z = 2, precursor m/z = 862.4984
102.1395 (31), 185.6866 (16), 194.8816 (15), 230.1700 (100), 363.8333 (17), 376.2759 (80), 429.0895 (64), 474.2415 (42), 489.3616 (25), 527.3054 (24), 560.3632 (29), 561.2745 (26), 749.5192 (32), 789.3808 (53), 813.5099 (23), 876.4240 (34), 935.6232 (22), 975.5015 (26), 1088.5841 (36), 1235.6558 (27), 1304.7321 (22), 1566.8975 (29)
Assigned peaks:
230.17,whole tag
376.28,y_1
789.38,b_5
474.24,b_2
1088.58,b_8
876.42,b_6
749.52,y_4
1235.66,b_9
975.50,b_7
561.27,b_3
489.36,y_2
935.62,y_6
Possible peptides:
1. (+229.16)-EDSLDSVLFLK(+229.16), 99%
Modifications: a TMT 6/10/11-plex tag on the N-terminus and a TMT 6/10/11-plex tag on K11
Calculated monoisotopic mass: 1722.9809 Da
Neutral mass: 1722.982 Da
Stretches of unproven order: E1-D2, L4-D5

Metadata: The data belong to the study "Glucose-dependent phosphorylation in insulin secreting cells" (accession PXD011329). organism=Rattus norvegicus. Conditions of this sample: strain: INS-1E; material: cell lysate; medium: Krebs-Ringer bicarbonate HEPES buffer; multiplexed conditions: high glucose 16.7 mM and low glucose 2.5 mM at 5, 30 and 60 min. The enzyme used for digestion was trypsin. The data come from LTQ Orbitrap Elite.